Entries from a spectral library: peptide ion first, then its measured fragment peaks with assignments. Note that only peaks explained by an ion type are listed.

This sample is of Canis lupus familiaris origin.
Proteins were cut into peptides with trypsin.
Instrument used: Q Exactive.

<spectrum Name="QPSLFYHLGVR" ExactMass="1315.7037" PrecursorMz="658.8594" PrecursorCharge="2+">
<masses>101.0713 110.0712 120.0806 136.0756 158.0918 173.1282 175.1186 201.1224 208.1077 209.0918 223.1553 251.1494 273.1340 274.1872 291.1796 295.1396 296.1228 301.1287 331.2081 372.7107 409.2068 414.2126 427.2653 444.2919 446.2426 448.1967 502.7874 546.3051 556.2772 564.3264 581.3510 649.8522 718.3561 744.4133 856.3994 891.4811 1004.5656 1074.5741 1091.5977</masses>
<heights>6 45 16 46 9 46 51 8 92 24 6 10 6 6 12 12 31 10 42 7 32 7 7 44 10 10 6 6 15 8 64 100 7 83 10 65 12 6 68</heights>
<label>"a1" "Imm-H" "Imm-F" "Imm-Y" "y1-NH3" "int. SL-CO" "y1" "int. SL" "b2-H2O" "b2-NH3" "int. HL-CO" "int. HL" "int. YH-CO" "y2" "y5++" "b3-H2O" "b3-NH3" "int. YH" "y3" "y6++" "b4-NH3" "int. YHL" "y4-NH3" "y4" "y7++" "int. FYH" "y8++" "y9++" "b5-NH3" "y5-NH3" "y5" "parent-H2O++" "b6-H2O" "y6" "b7-NH3" "y7" "y8" "y9-NH3" "y9"</label>
</spectrum>
How sure: 99%

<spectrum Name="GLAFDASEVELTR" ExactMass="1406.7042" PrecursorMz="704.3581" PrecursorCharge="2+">
<masses>120.0807 143.1179 158.0925 171.1126 175.1189 187.0711 187.1446 191.1178 197.1284 199.0700 201.1230 215.1397 217.0813 219.1130 229.1180 235.1079 242.1493 263.1018 276.1661 334.1407 389.2518 518.2932 617.3608 746.4081 833.4352 886.4542 904.4709 1002.4763 1019.4990 1166.5728 1237.5931</masses>
<heights>74 96 7 94 21 8 4 34 13 5 4 5 5 12 5 9 56 20 12 19 18 21 34 19 63 4 65 7 100 43 24</heights>
<label>"Imm-F" "a2" "y1-NH3" "b2" "y1" "int. DA" "int. LT-CO" "int. AF-CO" "int. LT-H2O" "int. SE-H2O" "int. EV-CO" "int. LT" "int. SE" "int. AF" "int. EV" "int. FD-CO" "b3" "int. FD" "y2" "int. AFD" "y3" "y4" "y5" "y6" "y7" "y8-H2O" "y8" "y9-NH3" "y9" "y10" "y11"</label>
</spectrum>
How sure: 99%

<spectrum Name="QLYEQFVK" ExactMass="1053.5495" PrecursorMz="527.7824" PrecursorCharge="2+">
<masses>84.0446 84.0810 86.0966 101.0713 102.0550 120.0805 129.1021 130.0861 136.0755 147.1126 214.1544 224.1385 242.1489 246.1802 393.2490 403.1614 421.1720 518.7744 791.3685 813.4161</masses>
<heights>16 26 42 8 4 100 28 18 29 30 21 7 5 7 3 6 4 7 4 13</heights>
<label>"Imm-E-H2O" "Imm-K-NH3" "Imm-L/I" "a1" "Imm-E" "Imm-F" "y1-H2O" "y1-NH3" "Imm-Y" "y1" "a2" "b2-H2O" "b2" "y2" "y3" "int. YEQ-H2O" "int. YEQ" "parent-H2O++" "b6-H2O" "y6"</label>
</spectrum>
How sure: 90%

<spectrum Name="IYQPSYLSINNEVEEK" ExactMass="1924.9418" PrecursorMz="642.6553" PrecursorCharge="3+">
<masses>136.0757 147.1127 157.0969 167.0815 173.1283 183.1133 185.0917 201.1228 228.1336 229.0928 229.1181 244.0926 249.1593 258.1441 276.1550 277.1544 292.1283 330.1436 343.1599 348.1544 358.1329 387.1868 457.2029 461.2393 504.2653 548.2725 571.2834 633.3033 734.3503 747.3503 752.3594 844.3655 861.3934 865.4374 974.4769 1044.4883 1061.5076 1174.5885</masses>
<heights>100 13 8 10 30 8 15 15 10 20 9 13 66 23 27 33 28 34 8 37 31 49 12 28 45 11 13 17 16 43 30 28 99 8 21 13 52 9</heights>
<label>"Imm-Y" "y1" "int. PS-CO" "int. PS-H2O" "int. LS-CO" "int. LS-H2O" "int. PS" "int. LS" "int. IN" "int. NN" "int. EV" "int. NE" "a2" "y2-H2O" "y2" "b2" "int. YQ" "int. PSY-H2O" "int. NEV" "int. PSY" "int. NNE" "y3-H2O" "int. NNEV" "int. PSYL" "y4" "int. PSYLS" "b5-H2O" "y5" "b6-H2O" "y6" "b6" "y7-NH3" "y7" "b7" "y8" "y9-NH3" "y9" "y10"</label>
</spectrum>
How sure: 99%

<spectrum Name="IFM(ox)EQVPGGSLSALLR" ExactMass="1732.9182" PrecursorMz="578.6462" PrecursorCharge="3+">
<masses>120.0804 155.0813 169.1336 175.1184 197.1286 212.1028 233.1637 259.0753 261.1603 271.1738 272.1612 277.0844 288.2022 295.1111 299.1344 401.2869 405.1429 408.1937 424.1515 472.3226 476.7798 485.7862 537.2357 552.2098 559.3544 665.2930 672.4386 759.4697 764.3635 816.4910 855.5040 873.5128 952.5485 970.5658</masses>
<heights>17 20 6 25 7 16 12 6 9 8 6 17 8 15 15 15 32 17 11 26 8 51 17 18 93 26 25 16 18 34 12 100 12 100</heights>
<label>"Imm-F" "int. PG" "int. VP-CO" "y1" "int. VP" "int. PGG" "a2" "int. M(ox)E-H2O" "b2" "y2-NH3" "int. LSA" "int. M(ox)E" "y2" "int. FM(ox)" "int. PGGS" "y3" "int. M(ox)EQ" "b3" "int. FM(ox)E" "y4" "y10-H2O++" "y10++" "b4" "int. FM(ox)EQ" "y5" "b5" "y6" "y7" "b6" "y8" "y9-H2O" "y9" "y10-H2O" "y10"</label>
</spectrum>
How sure: 99%